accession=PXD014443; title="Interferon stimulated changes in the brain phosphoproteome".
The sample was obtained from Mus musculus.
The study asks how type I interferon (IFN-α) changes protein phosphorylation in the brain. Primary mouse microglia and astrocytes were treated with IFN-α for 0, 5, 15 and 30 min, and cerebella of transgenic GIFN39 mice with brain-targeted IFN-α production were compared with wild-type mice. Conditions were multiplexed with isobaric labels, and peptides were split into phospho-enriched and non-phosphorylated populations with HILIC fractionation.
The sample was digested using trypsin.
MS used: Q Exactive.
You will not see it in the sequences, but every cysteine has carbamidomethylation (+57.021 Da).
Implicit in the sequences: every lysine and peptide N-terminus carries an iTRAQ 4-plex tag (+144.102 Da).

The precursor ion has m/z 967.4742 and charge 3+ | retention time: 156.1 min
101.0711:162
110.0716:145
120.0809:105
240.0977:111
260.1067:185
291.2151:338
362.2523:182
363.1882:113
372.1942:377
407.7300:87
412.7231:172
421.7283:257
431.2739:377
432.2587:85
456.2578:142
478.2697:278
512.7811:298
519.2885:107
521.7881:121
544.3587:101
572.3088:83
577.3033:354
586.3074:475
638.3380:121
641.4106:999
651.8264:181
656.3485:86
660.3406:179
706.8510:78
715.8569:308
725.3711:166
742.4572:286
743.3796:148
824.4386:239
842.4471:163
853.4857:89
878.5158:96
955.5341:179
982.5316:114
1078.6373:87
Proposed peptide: SSISHSVLSEMQMIEQETPLS(ph)AK
Match probability: 99%
Intensity explained: 87% | Backbone bonds with an ion: 12 of 22 | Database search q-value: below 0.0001 | Source protein: ADP-ribosylation factor GTPase-activating protein 2 (Arfgap2, Q99K28) | Location: 313-335 | Order not fixed by the main ion series: S1-I3, M13-S21
Fragment assignments: 101.07 (imm. Q); 110.07 (imm. H); 260.11 (int MQ); 291.22 (y1); 362.25 (y2); 363.19 (b6-H2O++); 372.19 (b6++); 412.72 (b7-H2O++); 421.73 (b7++); 431.27 (y3-H3PO4); 432.26 (b3); 478.27 (b8++); 512.78 (b9-H2O++); 519.29 (b4); 521.79 (b9++); 544.36 (y4-H3PO4); 577.30 (b10-H2O++); 586.31 (b10++); 638.34 (b5-H2O); 641.41 (y5-H3PO4); 651.83 (b11++); 656.35 (b5); 706.85 (b12-H2O++); 715.86 (b12++); 725.37 (b6-H2O); 742.46 (y6-H3PO4); 743.38 (b6); 824.44 (b7-H2O); 842.45 (b7); 955.53 (b8)